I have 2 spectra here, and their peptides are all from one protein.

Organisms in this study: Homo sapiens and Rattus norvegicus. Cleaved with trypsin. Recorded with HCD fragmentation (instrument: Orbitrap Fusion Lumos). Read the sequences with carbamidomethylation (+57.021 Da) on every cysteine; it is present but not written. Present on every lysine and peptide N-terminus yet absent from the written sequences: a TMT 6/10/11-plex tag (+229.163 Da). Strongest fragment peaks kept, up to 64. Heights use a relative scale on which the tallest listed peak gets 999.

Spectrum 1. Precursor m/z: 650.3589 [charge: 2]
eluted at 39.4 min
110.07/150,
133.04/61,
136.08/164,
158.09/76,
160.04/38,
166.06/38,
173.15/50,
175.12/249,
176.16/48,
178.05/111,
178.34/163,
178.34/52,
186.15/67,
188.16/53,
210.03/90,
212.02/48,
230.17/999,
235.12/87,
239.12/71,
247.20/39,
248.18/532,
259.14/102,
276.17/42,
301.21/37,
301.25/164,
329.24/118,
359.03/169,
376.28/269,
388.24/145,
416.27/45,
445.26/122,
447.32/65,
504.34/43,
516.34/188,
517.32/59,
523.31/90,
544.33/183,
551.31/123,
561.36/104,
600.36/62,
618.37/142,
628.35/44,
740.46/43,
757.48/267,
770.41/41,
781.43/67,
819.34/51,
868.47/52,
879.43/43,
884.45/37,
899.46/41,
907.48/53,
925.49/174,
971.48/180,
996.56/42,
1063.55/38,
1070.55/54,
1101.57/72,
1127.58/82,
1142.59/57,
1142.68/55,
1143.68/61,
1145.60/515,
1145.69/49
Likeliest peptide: VSTTYSGVTR
Probability correct: 99%
Annotated peaks: 230.17 intact tag, 175.12 y1, 971.48 y9, 925.49 b7, 136.08 imm. Y, 301.25 a1, 618.37 b4, 329.24 b1, 259.14 y2-NH3, 158.09 y1-NH3, 781.43 b5, 600.36 b4-H2O, 517.32 b3, 907.48 b7-H2O, 868.47 b6, 416.27 b2, 276.17 y2, 884.45 y8

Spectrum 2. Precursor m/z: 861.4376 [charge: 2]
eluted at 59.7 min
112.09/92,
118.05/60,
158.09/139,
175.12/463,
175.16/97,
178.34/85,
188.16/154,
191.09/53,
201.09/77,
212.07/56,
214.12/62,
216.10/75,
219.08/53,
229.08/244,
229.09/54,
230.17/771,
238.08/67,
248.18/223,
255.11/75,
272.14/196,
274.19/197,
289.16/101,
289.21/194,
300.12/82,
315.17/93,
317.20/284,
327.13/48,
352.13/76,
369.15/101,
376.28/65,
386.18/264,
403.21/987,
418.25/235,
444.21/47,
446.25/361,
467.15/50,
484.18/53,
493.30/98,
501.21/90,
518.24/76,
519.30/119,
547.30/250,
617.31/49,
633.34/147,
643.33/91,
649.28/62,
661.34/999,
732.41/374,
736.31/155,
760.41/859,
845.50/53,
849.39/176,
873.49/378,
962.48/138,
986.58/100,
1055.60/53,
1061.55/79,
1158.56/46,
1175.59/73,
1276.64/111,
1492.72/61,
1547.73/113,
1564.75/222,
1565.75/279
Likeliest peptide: SETNVILSMDNNR
Probability correct: 99%
Annotated peaks: 661.34 b4, 403.21 y3, 760.41 b5, 230.17 intact tag, 175.12 y1, 873.49 b6, 732.41 a5, 446.25 b2, 317.20 b1, 386.18 y3-NH3, 547.30 b3, 418.25 a2, 272.14 y2-NH3, 289.21 a1, 849.39 y7, 736.31 y6, 633.34 a4, 158.09 y1-NH3, 962.48 y8, 519.30 a3, 1276.64 y11, 289.16 y2, 986.58 b7, 315.17 int TNV, 112.09 imm. R-NH3, 643.33 b4-H2O, 501.21 y4-NH3, 1061.55 y9, 518.24 y4, 216.10 int TN, 1175.59 y10, 649.28 y5, 214.12 int NV, 229.09 int NN, 845.50 a6, 191.09 int SM-CO, 219.08 int SM, 1055.60 b8-H2O, 444.21 int ETNV, 1158.56 y10-NH3

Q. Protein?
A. Keratin, type II cytoskeletal 1 (KRT1, P04264, Homo sapiens).

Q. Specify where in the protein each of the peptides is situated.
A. SETNVILSMDNNR (331-343), VSTTYSGVTR (635-644).

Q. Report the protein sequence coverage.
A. Coverage 4% (23/644 residues).